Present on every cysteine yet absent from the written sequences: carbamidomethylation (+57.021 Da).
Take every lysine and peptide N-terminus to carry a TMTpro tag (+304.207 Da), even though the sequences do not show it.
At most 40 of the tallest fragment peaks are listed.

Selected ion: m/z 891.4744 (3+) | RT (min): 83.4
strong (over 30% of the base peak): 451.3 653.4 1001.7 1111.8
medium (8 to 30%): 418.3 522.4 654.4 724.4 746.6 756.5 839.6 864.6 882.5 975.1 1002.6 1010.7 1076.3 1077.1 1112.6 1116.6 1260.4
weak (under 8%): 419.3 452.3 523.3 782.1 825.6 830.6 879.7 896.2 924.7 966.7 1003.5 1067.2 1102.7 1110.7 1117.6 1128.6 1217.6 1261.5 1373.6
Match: LPGAICSLTCGGADIGTAMAK (99%)
Error: +0.8 ppm | Matched intensity: 84% | Protein: Alpha-aminoadipic semialdehyde dehydrogenase (ALDH7A1, P49419) | Stretches of unproven order: P2-I5, C6-L8, C10-G12
Peak assignments:
b18-18^2	1001.7
y3	653.4
b20^2	1111.8
y1	451.3
b1	418.3
y2	522.4
b19^2	1076.3
y6	882.5
y3 isotope	654.4
b17^2	975.1
b18^2	1010.7
b5	756.5
y4	724.4
y6-18	864.6
b12^2	746.6
b14^2	839.6
b8	1116.6
y5	825.6
b16^2	924.7
b20-18^2	1102.7
b13^2	782.1
y2 isotope	523.3
b19-18^2	1067.2
b9	1217.6
b15^2	896.2
b8 isotope	1117.6
b14-18^2	830.6
y8	1110.7
y1 isotope	452.3
b1 isotope	419.3

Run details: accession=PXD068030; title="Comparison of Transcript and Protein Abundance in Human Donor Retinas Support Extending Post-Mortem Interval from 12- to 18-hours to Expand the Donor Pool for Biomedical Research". Taxonomy: Homo sapiens. Sample conditions: material: retina (macular punch inferior to fovea); mixed in multiplex: post-mortem interval 12 h and 18 h, 7 donors; fraction: high pH fraction 32% acetonitrile. Protease: trypsin. Instrument and fragmentation method: Orbitrap Eclipse, CID. Expect fragment mass errors of up to 0.5 m/z.